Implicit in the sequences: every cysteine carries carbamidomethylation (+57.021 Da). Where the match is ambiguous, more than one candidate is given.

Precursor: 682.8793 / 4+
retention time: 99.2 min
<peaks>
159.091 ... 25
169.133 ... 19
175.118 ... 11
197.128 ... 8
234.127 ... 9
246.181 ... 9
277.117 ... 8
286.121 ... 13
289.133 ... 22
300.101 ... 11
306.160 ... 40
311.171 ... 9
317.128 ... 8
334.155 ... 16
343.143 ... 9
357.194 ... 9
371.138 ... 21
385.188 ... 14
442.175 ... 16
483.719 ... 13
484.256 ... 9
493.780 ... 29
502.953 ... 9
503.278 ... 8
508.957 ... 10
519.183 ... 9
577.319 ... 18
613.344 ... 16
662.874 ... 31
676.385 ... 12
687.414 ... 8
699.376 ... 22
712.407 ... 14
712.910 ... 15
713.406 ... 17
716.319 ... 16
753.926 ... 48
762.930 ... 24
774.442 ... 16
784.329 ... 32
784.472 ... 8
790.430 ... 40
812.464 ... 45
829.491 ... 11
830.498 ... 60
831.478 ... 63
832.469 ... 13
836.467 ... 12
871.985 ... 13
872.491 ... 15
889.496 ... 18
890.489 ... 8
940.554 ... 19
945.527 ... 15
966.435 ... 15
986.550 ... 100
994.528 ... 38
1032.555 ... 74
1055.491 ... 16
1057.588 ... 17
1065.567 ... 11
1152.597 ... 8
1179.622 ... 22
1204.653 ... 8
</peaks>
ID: GRVETGVLKPGMVVTFAPVNVTTEVK [confident]
Elemental formula: C122H206N32O36S
Precursor error: -4.1 ppm
Bonds covered: 14 of 25
Precursor neutral mass: 2727.488 Da
Termini: one end was not made by the enzyme
Order not shown by the fragments: G1-V7, P10-M12, T22-E24, V25-K26
Peak annotations:
<peaks>
159.091 ... 25 "n/a"
169.133 ... 19 "n/a"
175.118 ... 11 "n/a"
197.128 ... 8 "n/a"
234.127 ... 9 "n/a"
246.181 ... 9 "y2"
277.117 ... 8 "n/a"
286.121 ... 13 "internal PGM"
289.133 ... 22 "n/a"
300.101 ... 11 "n/a"
306.160 ... 40 "n/a"
311.171 ... 9 "internal PVN"
317.128 ... 8 "n/a"
334.155 ... 16 "n/a"
343.143 ... 9 "n/a"
357.194 ... 9 "n/a"
371.138 ... 21 "n/a"
385.188 ... 14 "internal PGMV"
442.175 ... 16 "n/a"
483.719 ... 13 "n/a"
484.256 ... 9 "internal PGMVV"
493.780 ... 29 "y9++"
502.953 ... 9 "n/a"
503.278 ... 8 "n/a"
508.957 ... 10 "b15+++"
519.183 ... 9 "n/a"
577.319 ... 18 "y5"
613.344 ... 16 "b12++"
662.874 ... 31 "b13++"
676.385 ... 12 "y6"
687.414 ... 8 "n/a"
699.376 ... 22 "b7"
712.407 ... 14 "b14++"
712.910 ... 15 "b14++ isotope"
713.406 ... 17 "b14++ 2nd isotope"
716.319 ... 16 "n/a"
753.926 ... 48 "b15-H2O++"
762.930 ... 24 "b15++"
774.442 ... 16 "n/a"
784.329 ... 32 "n/a"
784.472 ... 8 "a8"
790.430 ... 40 "y7"
812.464 ... 45 "b8"
829.491 ... 11 "n/a"
830.498 ... 60 "n/a"
831.478 ... 63 "n/a"
832.469 ... 13 "n/a"
836.467 ... 12 "b16++"
871.985 ... 13 "b17++"
872.491 ... 15 "b17++ isotope"
889.496 ... 18 "y8"
890.489 ... 8 "n/a"
940.554 ... 19 "b9"
945.527 ... 15 "n/a"
966.435 ... 15 "n/a"
986.550 ... 100 "y9"
994.528 ... 38 "n/a"
1032.555 ... 74 "n/a"
1055.491 ... 16 "n/a"
1057.588 ... 17 "y10"
1065.567 ... 11 "n/a"
1152.597 ... 8 "n/a"
1179.622 ... 22 "n/a"
1204.653 ... 8 "y11"
</peaks>

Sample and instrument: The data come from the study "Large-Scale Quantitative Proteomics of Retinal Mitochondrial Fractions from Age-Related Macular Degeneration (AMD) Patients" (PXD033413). Sample: Homo sapiens. Sample details: material: retinal pigment epithelium, organelle-enriched fraction; clinical group: early AMD (Minnesota Grading System stage 2). The peptides result from digestion with trypsin. Spectra from Orbitrap Fusion Lumos.